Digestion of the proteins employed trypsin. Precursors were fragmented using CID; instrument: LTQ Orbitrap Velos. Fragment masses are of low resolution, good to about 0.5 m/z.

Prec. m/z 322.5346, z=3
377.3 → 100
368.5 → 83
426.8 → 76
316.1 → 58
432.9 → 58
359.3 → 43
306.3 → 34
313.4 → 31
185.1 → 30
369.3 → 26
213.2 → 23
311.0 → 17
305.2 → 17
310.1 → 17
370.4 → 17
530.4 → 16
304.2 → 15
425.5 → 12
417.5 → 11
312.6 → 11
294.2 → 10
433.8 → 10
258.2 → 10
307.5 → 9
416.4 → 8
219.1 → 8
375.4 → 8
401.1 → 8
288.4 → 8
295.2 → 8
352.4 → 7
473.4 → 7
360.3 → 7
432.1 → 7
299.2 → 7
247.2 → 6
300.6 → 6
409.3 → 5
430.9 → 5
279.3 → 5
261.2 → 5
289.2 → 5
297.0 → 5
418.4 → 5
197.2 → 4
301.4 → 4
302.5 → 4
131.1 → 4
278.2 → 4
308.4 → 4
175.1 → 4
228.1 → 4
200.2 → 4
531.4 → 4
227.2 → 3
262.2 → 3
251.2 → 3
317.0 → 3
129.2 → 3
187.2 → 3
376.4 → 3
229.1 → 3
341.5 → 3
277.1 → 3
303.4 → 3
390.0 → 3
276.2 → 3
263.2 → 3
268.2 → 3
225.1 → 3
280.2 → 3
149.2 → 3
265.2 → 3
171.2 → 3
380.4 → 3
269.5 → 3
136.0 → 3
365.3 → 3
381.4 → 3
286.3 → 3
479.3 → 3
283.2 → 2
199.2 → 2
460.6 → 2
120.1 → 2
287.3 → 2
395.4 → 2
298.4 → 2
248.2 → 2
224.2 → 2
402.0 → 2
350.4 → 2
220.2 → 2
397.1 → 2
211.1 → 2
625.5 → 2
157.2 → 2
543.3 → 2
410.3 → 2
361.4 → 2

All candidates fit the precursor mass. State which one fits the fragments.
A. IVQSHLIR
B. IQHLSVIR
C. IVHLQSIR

Which one? A, IVQSHLIR.

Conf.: 99%
Annotated peaks: [(175.1, "y1"), (185.1, "a2"), (213.2, "b2"), (304.2, "y5-18^2"), (313.4, "y5^2 or a3"), (377.3, "y6^2"), (426.8, "y7^2")]